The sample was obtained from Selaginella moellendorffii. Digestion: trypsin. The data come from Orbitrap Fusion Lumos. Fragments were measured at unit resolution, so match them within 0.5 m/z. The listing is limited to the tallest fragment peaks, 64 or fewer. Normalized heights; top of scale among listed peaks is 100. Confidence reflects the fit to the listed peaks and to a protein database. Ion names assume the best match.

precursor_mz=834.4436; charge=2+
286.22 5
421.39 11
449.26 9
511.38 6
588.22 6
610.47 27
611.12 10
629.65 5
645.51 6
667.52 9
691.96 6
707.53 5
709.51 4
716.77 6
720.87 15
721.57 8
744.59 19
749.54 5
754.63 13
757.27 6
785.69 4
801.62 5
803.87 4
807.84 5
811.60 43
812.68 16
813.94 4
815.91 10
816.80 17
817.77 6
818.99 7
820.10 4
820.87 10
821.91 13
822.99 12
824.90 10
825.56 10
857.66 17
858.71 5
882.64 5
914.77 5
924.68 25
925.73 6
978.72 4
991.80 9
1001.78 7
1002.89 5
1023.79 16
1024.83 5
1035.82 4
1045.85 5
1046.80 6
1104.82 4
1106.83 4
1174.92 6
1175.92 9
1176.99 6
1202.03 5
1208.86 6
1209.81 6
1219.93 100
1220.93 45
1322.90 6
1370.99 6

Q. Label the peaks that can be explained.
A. 1219.93 is y14; 1220.93 is y14 iso1; 811.60 is y10; 610.47 is y7; 924.68 is y11; 744.59 is b7; 857.66 is b8; 812.68 is y10 iso1; 1023.79 is y12; 720.87 is y16(2+); 754.63 is y9; 421.39 is a4; 825.56 is precursor-H2O(2+); 667.52 is y8; 449.26 is b4; 1001.78 is b10; 645.51 is b6; 1370.99 is b15; 925.73 is y11 iso1; 511.38 is y6; 858.71 is b8 iso1; 1024.83 is y12 iso1; 914.77 is b9; 286.22 is b3; 1002.89 is b10 iso1; 1104.82 is y13-H2O

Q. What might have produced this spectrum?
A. DIGYPVVLGSGVAAAAAH, probability 99%

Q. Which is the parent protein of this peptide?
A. alanine--glyoxylate transaminase (SELMODRAFT_228964, D8SK20), residues 372 to 389; number of other genes with the same peptide: 1.

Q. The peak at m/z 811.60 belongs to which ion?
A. The ion observed at m/z 811.60 is y10. It represents the last 10 residues (GSGVAAAAAH), charge 1+.

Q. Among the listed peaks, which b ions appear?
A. b3, b4, b6, b7, b8, b9, b10 and b15.

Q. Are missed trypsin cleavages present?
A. None were missed.